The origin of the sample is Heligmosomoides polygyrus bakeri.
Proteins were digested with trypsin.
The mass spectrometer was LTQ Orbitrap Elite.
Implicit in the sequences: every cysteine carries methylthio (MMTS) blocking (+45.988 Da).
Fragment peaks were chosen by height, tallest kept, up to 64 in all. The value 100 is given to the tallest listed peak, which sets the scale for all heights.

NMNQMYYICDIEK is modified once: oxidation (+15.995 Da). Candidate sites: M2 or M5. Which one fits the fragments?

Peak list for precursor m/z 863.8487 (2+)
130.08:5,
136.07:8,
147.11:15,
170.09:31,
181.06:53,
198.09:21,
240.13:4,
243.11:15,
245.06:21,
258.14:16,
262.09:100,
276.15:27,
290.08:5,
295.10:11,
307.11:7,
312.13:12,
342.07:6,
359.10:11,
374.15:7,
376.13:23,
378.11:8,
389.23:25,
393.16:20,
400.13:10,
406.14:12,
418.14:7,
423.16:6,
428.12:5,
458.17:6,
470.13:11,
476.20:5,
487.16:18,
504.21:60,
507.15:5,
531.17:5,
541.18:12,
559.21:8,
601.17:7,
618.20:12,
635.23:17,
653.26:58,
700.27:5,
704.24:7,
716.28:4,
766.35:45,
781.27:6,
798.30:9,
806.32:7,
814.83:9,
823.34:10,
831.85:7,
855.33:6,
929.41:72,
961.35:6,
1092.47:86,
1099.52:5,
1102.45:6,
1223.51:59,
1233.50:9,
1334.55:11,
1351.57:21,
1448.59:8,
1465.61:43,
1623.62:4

When tested against b(2) at 262.09, y(9) at 1223.51 and y(11) at 1465.61, the placement at M2 holds and the placement at M5 does not. The modified site is M2, giving NM[Oxidation]NQMYYICDIEK.

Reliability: 99%
Peak identities: y(1) = 147.11; b(2)-CH4SO = 198.09; b(2)-NH3 = 245.06; y(2)-H2O = 258.14; b(2) = 262.09; y(2) = 276.15; b(3)-CH4SO = 312.13; b(3)-NH3 = 359.10; internal NQM = 374.15; b(3) = 376.13; internal ICD = 378.11; internal MYY = 458.17; b(4)-NH3 = 487.16; b(5)-NH3 = 618.20; b(5) = 635.23; y(5) = 653.26; y(6) = 766.35; b(6)-NH3 = 781.27; b(6) = 798.30; precursor-CH4SO²⁺ = 831.85; precursor-NH3²⁺ = 855.33; y(7) = 929.41; b(7) = 961.35; y(8) = 1092.47; y(9) = 1223.51; y(10)-NH3 = 1334.55; y(10) = 1351.57; y(11)-NH3 = 1448.59; y(11) = 1465.61